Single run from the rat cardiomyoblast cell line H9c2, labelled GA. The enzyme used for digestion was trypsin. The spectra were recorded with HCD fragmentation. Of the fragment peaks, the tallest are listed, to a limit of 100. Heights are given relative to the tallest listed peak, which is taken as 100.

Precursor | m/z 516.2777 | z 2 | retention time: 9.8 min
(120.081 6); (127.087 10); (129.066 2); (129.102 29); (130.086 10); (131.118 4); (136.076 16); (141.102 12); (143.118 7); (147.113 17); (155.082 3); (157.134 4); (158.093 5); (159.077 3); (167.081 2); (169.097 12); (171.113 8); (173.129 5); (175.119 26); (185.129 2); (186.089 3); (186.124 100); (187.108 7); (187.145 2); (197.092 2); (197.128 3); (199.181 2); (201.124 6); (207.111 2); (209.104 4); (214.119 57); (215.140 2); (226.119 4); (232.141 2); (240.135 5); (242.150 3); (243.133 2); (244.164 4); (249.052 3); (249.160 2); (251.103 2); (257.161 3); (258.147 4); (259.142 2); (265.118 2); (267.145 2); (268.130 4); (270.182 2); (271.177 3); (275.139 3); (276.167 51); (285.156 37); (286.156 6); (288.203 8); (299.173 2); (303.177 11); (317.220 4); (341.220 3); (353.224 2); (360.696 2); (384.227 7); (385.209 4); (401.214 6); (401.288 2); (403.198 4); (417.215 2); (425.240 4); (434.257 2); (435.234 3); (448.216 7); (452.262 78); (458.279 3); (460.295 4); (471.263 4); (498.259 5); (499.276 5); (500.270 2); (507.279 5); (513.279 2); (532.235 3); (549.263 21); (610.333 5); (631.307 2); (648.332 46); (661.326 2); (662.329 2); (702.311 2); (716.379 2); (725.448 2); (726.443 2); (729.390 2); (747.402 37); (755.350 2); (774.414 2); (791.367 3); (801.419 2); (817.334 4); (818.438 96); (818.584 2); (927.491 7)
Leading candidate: NVAVVTGDTR - 99%
Mods: none
Fragment annotation: {"143.118": "internal VA-CO", "158.093": "y1-NH3", "159.077": "internal TG", "171.113": "internal VA", "173.129": "internal VT-CO", "175.119": "y1", "186.124": "a2", "197.092": "b2-NH3", "201.124": "internal VT", "214.119": "b2", "240.135": "internal VTG-H2O", "257.161": "a3", "258.147": "internal VTG", "259.142": "y2-NH3", "267.145": "b3-H2O", "268.130": "b3-NH3", "270.182": "internal VAV", "275.139": "y5++", "276.167": "y2", "285.156": "b3", "384.227": "b4", "448.216": "y4", "507.279": "prec-H2O++", "532.235": "y5-NH3", "549.263": "y5", "631.307": "y6-NH3", "648.332": "y6", "729.390": "y7-H2O", "747.402": "y7", "801.419": "y8-NH3", "818.438": "y8"}